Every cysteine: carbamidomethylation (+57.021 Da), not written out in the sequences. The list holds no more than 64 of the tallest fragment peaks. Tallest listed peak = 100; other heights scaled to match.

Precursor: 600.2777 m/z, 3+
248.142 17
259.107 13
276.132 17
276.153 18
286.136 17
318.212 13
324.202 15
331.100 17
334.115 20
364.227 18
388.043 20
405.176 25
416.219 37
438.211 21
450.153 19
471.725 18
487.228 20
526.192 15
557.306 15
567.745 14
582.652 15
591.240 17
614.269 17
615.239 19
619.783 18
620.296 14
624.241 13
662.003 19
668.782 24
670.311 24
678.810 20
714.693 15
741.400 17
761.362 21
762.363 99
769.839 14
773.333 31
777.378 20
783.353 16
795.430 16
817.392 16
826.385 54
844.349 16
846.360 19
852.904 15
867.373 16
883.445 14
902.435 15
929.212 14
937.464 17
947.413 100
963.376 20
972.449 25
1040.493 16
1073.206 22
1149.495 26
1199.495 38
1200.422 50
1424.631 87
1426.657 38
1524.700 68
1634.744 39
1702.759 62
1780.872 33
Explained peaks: y2 276.153, y6 761.362, y8 947.413, y10(2+) 619.783, y12 1424.631, y13(2+) 762.363, y14(2+) 826.385, b2 276.132, y11-NH3(2+) 668.782, y14-H2O(2+) 817.392, b2-NH3 259.107, b10-NH3(2+) 591.240, b14-H2O 1634.744, a2 248.142
Proposed sequence: FQVADYKGECPDIEK (0.99)
Modifications: only the fixed ones | Monoisotopic mass: 1797.8244 Da | Mass error: -7.3 ppm | Share of listed intensity explained: 33% | Bonds covered: 7 of 14 | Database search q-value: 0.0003 | Taxon: Mus musculus | Order not shown by the fragments: A4-D5, Y6-K7, G8-E9, C10-I13, E14-K15

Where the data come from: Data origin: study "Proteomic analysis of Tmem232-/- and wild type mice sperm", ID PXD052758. This one is from Mus musculus. Conditions of this sample: material: sperm from caudal epididymis; time: 8 weeks old; multiplexed genotypes: Tmem232 knockout and wild type. The proteins had been digested by trypsin. Measured on timsTOF Pro. The software merged each recognised isotope cluster into one peak at charge 1.